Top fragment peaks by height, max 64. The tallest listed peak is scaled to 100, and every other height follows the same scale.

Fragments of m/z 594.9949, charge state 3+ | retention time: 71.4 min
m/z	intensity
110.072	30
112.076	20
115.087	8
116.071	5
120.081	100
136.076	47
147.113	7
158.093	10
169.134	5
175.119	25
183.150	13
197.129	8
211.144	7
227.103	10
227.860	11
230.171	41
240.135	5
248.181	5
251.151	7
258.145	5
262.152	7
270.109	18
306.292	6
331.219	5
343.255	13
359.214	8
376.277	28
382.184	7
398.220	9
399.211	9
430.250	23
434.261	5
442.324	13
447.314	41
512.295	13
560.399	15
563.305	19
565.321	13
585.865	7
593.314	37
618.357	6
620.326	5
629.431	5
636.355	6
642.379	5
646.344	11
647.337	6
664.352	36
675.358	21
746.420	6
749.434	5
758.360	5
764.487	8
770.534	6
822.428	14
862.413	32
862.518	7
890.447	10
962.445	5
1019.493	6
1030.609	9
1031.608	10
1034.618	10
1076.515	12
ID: [TMT6plex]-GFETPEEGFLAK[TMT6plex] (firm)
Backbone bonds with an ion: 9 of 11
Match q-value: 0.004
Protein match: dihydrolipoyllysine-residue acetyltransferase (Dlat, Q9VM14)
Residues: 125-136
Organism: Drosophila melanogaster
Peptide ends: one end was not made by the enzyme
Order not fixed by the main ion series: G1-F2, P5-E6
Identified fragments: 120.081 (immonium F) | 447.314 (y(2)) | 230.171 (whole tag) | 664.352 (b(4)) | 376.277 (y(1)) | 675.358 (y(10)^2) | 563.305 (b(3)) | 560.399 (y(3)) | 1076.515 (b(8)) | 646.344 (b(4)-H2O) | 890.447 (b(6)) | 764.487 (y(5)) | 1019.493 (b(7)) | 636.355 (a(4)) | 434.261 (b(2))

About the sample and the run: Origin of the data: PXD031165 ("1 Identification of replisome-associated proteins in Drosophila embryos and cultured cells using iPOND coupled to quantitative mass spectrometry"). Sample from Drosophila melanogaster. The proteins were cleaved with trypsin. The data were collected using HCD fragmentation.